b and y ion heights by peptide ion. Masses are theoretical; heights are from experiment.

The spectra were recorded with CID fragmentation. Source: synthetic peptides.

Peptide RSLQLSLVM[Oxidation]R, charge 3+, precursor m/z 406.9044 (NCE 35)
175.119,7 y1
211.115,5 y3(2+)
243.145,11 b4(2+)
244.140,2 b2
267.657,13 y4(2+)
299.687,21 b5(2+)
311.173,26 y5(2+)
322.154,16 y2
343.203,35 b6(2+)
357.224,7 b3
367.715,14 y6(2+)
399.745,16 b7(2+)
421.223,100 y3
431.744,2 y7(2+)
449.279,14 b8(2+)
485.283,30 b4
488.286,2 y8(2+)
522.797,10 b9(2+)
531.802,2 y9(2+)
534.307,41 y4
598.367,21 b5
621.339,26 y5
685.399,11 b6
734.423,5 y6
798.483,4 b7

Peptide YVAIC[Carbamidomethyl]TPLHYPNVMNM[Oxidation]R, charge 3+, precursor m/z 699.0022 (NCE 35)
263.139,8 b2
334.176,6 b3
439.205,1 y7(2+)
447.260,3 b4
520.736,1 y8(2+)
589.266,2 y9(2+)
607.291,3 b5
609.802,1 b10(2+)
666.306,3 y5
744.858,11 y12(2+)
824.873,38 y13(2+)
877.402,3 y7
881.415,19 y14(2+)
916.934,100 y15(2+)
918.475,39 b8
966.468,2 y16(2+)

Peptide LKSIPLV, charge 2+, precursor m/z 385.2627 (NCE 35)
118.086,10 y1
231.170,7 y2
242.186,20 b2
270.181,5 b5(2+)
326.723,19 b6(2+)
328.223,100 y3
329.218,20 b3
442.302,62 b4
528.339,16 y5
539.355,5 b5
652.439,94 b6
656.434,5 y6

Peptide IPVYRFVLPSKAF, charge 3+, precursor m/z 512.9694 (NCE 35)
211.144,7 b2
275.155,14 y5(2+)
331.697,7 y6(2+)
381.231,7 y7(2+)
438.261,34 b7(2+)
452.250,7 y4
494.803,34 b8(2+)
549.303,41 y5
614.348,10 y10(2+)
650.892,7 b11(2+)
662.387,10 y6
663.882,100 y11(2+)
686.411,3 b12(2+)
712.408,76 y12(2+)
875.514,17 b7
988.598,7 b8

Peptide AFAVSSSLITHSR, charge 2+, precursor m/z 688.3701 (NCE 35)
219.113,12 b2
262.151,7 y2
290.150,26 b3
389.218,7 b4
399.210,18 y3
450.749,4 y8(2+)
476.250,5 b5
494.265,14 y9(2+)
500.258,59 y4
543.799,31 y10(2+)
563.282,3 b6
579.317,53 y11(2+)
613.342,40 y5
650.314,2 b7
652.852,20 y12(2+)
726.426,22 y6
763.398,6 b8
813.458,30 y7
876.483,6 b9
900.490,41 y8
977.530,10 b10
987.522,100 y9
1086.590,17 y10
1114.589,6 b11
1157.627,10 y11
1201.621,3 b12

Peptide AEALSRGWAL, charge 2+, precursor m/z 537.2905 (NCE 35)
201.087,16 b2
203.139,25 y2
272.124,16 b3
385.208,9 b4
389.218,2 y3
401.732,2 y7(2+)
436.225,11 b8(2+)
437.251,18 y8(2+)
446.240,5 y4
472.240,100 b5
501.772,2 y9(2+)
602.341,7 y5
628.341,15 b6
685.363,5 b7
689.373,34 y6
802.457,13 y7
871.442,58 b8
873.494,30 y8
942.479,21 b9